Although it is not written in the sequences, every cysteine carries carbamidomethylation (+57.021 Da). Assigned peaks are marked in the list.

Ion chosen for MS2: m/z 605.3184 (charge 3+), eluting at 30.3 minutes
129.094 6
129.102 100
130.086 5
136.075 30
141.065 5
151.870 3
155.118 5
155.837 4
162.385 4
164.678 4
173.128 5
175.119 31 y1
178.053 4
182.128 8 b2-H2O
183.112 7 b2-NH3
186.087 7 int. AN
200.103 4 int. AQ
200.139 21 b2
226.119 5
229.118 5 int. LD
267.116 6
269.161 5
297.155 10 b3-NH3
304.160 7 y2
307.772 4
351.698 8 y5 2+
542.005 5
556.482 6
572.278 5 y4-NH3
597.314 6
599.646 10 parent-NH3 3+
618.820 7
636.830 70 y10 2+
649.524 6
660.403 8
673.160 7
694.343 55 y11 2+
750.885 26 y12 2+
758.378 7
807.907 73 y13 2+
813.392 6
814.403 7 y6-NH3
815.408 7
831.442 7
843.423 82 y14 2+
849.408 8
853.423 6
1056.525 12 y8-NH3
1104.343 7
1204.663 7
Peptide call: KANLDAQLEELERER
Certainty: 99%
Other candidates: -
PTMs: none
Chemical formula: C75H128N24O28
Calculated mass: 1812.9330 Da
Mass error: +0.2 ppm
Backbone bonds with an ion: 8 of 14
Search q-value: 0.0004
Measured neutral mass: 1812.933 Da
Residues whose order the peaks leave open: A6-E10, L11-R13

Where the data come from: Material from Salmo salar was analysed. Sample conditions: material: skin mucus; time: 7 weeks of feeding. Protease used: trypsin. Run on Q Exactive, fragmented with HCD.